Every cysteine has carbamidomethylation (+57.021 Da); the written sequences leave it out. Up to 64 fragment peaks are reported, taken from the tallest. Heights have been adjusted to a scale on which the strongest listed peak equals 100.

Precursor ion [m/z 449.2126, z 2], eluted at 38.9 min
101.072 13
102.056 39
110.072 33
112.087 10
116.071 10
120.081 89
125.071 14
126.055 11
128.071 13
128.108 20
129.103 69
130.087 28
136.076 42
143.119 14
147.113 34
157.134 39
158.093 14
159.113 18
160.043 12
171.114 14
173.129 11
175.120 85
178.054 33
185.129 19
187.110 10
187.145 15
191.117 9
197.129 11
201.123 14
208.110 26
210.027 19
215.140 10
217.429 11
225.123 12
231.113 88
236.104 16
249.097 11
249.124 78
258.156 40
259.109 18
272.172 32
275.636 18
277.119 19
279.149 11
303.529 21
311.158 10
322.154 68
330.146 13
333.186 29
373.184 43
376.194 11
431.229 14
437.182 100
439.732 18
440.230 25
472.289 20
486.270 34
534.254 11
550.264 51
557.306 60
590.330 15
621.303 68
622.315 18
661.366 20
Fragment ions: a(1) at 102.06 | imm R-NH3 at 112.09 | imm F at 120.08 | y(1)-NH3 at 158.09 | y(1) at 175.12 | a(2) at 249.12 | y(2)-CH4SO at 258.16 | b(2)-H2O at 259.11 | y(4)²⁺ at 275.64 | b(2) at 277.12 | y(5)²⁺ at 311.16 | y(2) at 322.15 | b(3)-H2O at 330.15 | y(3)-CH4SO at 373.18 | y(3) at 437.18 | y(4)-CH4SO at 486.27 | y(4) at 550.26 | y(5)-CH4SO at 557.31 | y(5) at 621.30
Interpretation: EFALDM(+15.99)R
Chance of being right: 95%
Alternative assignments: none
Share of listed intensity explained: 48%
Cleavages seen: 5 of 6
From protein: Thiol peroxidase (tpx, A0ABT6TDM3)
Residues: 129-135

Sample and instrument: Origin (species): Cohnella sp. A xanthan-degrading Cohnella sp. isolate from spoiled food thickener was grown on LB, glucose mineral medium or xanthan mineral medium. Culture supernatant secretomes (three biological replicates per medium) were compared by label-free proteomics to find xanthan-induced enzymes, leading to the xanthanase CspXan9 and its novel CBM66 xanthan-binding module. The sample: strain: 56 VKM B-36720; genome: JAZDQE000000000; material: culture supernatant (secretome); extract: in-gel tryptic digest. Proteins were digested with trypsin. The spectra come from Q Exactive HF, and fragmentation was by HCD.